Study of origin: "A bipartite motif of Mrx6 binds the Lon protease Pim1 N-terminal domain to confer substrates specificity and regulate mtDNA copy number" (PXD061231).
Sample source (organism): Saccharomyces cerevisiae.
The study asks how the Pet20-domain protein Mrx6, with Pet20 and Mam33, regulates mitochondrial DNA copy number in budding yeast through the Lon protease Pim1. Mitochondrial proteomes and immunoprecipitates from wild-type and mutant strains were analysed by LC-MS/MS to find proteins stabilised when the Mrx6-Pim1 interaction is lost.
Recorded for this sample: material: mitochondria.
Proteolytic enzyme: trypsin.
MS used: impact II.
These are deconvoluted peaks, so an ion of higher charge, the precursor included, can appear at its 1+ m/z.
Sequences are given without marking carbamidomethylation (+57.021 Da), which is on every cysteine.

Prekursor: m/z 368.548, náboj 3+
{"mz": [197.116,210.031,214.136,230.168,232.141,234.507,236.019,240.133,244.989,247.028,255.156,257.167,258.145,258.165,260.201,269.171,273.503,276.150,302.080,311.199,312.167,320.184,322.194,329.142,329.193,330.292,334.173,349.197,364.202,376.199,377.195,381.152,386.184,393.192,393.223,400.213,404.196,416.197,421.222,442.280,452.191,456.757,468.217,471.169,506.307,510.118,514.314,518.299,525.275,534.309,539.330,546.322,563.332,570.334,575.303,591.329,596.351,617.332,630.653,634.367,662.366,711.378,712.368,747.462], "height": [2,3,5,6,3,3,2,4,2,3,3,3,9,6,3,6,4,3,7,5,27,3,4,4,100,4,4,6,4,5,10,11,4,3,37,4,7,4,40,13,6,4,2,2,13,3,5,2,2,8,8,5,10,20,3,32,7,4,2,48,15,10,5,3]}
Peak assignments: y2 232.141 | y5++ 257.167 | y3-NH3 312.167 | y3 329.193 | a3 393.223 | b3-NH3 404.196 | b3 421.222 | y4 442.280 | b9-NH3++ 456.757 | b4 534.309 | a5 563.332 | y6 570.334 | b5 591.329 | a6 634.367 | b6 662.366
Rank 1: RTYIGALPGR
Chance of being right: 99%
Monoisotopic mass: 1102.6247 Da
Explained intensity: 62%
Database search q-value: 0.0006
Species: Saccharomyces cerevisiae
Precursor neutral mass: 1102.622 Da